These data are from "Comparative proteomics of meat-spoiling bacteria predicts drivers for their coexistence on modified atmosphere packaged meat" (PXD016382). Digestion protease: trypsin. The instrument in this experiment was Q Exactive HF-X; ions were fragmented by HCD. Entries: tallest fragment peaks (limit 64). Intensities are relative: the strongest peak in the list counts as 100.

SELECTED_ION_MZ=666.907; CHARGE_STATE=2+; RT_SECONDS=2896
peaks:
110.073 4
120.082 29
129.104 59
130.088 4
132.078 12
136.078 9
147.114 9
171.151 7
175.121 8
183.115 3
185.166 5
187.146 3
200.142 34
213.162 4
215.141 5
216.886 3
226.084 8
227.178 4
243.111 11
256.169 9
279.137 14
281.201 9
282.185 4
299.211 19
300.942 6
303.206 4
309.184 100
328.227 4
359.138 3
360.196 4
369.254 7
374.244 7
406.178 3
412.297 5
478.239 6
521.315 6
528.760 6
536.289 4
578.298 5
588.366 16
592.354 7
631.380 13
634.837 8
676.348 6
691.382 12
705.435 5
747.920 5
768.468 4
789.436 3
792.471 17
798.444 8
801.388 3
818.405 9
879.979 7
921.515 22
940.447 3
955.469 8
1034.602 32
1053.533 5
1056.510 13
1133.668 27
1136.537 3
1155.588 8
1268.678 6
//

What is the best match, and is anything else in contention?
{"AKVLESLAFAGVK": "near certain, 99%"}

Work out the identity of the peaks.
147.114 [y1]; 303.206 [y3]; 374.244 [y4]; 521.315 [y5]; 592.354 [y6]; 705.435 [y7]; 792.471 [y8]; 921.515 [y9]; 1034.602 [y10]; 1133.668 [y11]; 631.380 [y12++]; 200.142 [b2]; 299.211 [b3]; 412.297 [b4]; 129.104 [y1-H2O]; 130.088 [y1-NH3]; 183.115 [b2-NH3]; 281.201 [b3-H2O]; 282.185 [b3-NH3]; 120.082 [imm F]
Another precursor seems to contribute: NQYTIIIVTHNMQQAAR, charge 3, m/z 667.69; its peaks: 175.121 [y1]; 243.111 [b2]; 406.178 [b3]; 818.405 [y7]; 955.469 [y8]; 1056.510 [y9]; 1155.588 [y10]